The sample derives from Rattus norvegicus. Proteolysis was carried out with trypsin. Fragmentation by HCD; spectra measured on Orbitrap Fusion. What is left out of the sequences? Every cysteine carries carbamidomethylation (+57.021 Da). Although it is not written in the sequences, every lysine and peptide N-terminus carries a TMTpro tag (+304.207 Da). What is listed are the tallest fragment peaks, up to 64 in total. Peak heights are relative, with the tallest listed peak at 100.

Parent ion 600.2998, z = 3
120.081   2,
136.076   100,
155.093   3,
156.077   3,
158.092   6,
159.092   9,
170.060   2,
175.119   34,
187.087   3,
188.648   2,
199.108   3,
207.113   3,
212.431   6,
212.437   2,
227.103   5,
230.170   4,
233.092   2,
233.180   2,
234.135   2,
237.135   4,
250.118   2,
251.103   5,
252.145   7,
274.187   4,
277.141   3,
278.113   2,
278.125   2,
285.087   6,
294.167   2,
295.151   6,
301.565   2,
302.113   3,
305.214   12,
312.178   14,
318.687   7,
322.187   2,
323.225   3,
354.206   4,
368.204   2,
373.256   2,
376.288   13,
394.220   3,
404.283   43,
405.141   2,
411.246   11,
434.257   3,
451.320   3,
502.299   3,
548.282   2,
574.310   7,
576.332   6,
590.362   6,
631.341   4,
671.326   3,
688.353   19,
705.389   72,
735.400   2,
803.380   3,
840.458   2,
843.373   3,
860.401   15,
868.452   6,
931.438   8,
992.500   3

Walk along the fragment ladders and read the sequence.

The precursor ion at m/z 600.2998 carries charge 3+, so its neutral mass is 1797.878 Da.

Reading the y ions from the C-terminus, with water plus a proton (19.018) as the start:
y1 175.119: +156.101 = R
y2 312.178: +137.059 = H
y3 411.246: +99.068 = V
y4 574.310: +163.064 = Y
y5 688.353: +114.043 = N
y6 803.380: +115.027 = D
y7 860.401: +57.021 = G
y8 931.438: +71.037 = A
MH+ exceeds the last y ion by 867.45, corresponding to residues not identified by this step

b fragments, read from the N-terminus, starting with one proton (1.007):
b1 404.283: +403.276 = V with the terminal +304.21
b2 590.362: +186.079 = W
b3 705.389: +115.027 = D
b4 868.452: +163.063 = Y

Match = VWDYAGDNYVHR, mass (calc.) = 1797.876 Da.

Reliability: 0.99
Fragment ions: 136.076 is imm(Y), 158.092 is y1-17, 159.092 is imm(W), 175.119 is y1, 237.135 is int. VH, 250.118 is int. NY-28, 278.113 is int. NY, 294.167 is y2-18, 295.151 is y2-17, 302.113 is int. WD, 305.214 is tag ion, 312.178 is y2, 376.288 is a1, 394.220 is y3-17, 404.283 is b1, 411.246 is y3, 574.310 is y4, 590.362 is b2, 671.326 is y5-17, 688.353 is y5, 705.389 is b3, 803.380 is y6, 840.458 is a4, 843.373 is y7-17, 860.401 is y7, 868.452 is b4, 931.438 is y8